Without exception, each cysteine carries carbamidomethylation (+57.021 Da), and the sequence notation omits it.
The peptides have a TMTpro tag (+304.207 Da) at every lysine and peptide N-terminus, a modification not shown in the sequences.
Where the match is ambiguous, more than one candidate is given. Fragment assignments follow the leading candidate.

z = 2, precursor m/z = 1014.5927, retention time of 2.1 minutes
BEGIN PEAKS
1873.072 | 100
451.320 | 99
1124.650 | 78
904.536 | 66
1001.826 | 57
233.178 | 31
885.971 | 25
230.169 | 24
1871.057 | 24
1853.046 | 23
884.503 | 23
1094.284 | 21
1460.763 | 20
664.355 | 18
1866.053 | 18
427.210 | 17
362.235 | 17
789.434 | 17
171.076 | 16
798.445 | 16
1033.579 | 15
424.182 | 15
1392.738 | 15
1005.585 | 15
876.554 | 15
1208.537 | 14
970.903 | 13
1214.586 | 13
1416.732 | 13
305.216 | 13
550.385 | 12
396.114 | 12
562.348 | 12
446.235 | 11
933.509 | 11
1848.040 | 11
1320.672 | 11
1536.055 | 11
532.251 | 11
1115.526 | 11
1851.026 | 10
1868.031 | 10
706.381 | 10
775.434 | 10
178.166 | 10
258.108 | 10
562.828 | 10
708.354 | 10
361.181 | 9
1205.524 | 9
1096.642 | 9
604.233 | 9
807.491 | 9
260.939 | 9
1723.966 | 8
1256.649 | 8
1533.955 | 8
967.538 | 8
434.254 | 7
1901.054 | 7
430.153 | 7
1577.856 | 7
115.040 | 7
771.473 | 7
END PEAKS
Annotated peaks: y1 +K = 451.32; y2 +V = 550.39; y4 +QE = 807.49; y5 +P = 904.54; b1 +E = 434.25; b4 +EEK = 1124.65; b4(2+) = 562.83; b8 = 1577.86; b8(2+) = 789.43; b7-H2O = 1460.76; a3 = 664.36; a4 = 1096.64; precursor-H2O(2+) = 1005.59; intact tag = 305.22
Candidates, best first:
- EEEKPQEVK - 0.95
Molecular formula: C71[13C]21H153N15[15N]6O28
Share of listed intensity explained: 32%
Bond coverage: 5 of 8
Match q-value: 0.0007
Protein: Neurofilament heavy polypeptide (NEFH, P12036)
Observed mass: 2027.171 Da

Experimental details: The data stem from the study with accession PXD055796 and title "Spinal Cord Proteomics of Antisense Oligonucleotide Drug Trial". The sample is from Homo sapiens. Recorded for this sample: run type: fraction series; material: spinal cord tissue; extract: high-pH reversed-phase peptide fraction; fraction: 58. Protease used: trypsin. The instrument in this experiment was Orbitrap Astral; ions were fragmented by HCD.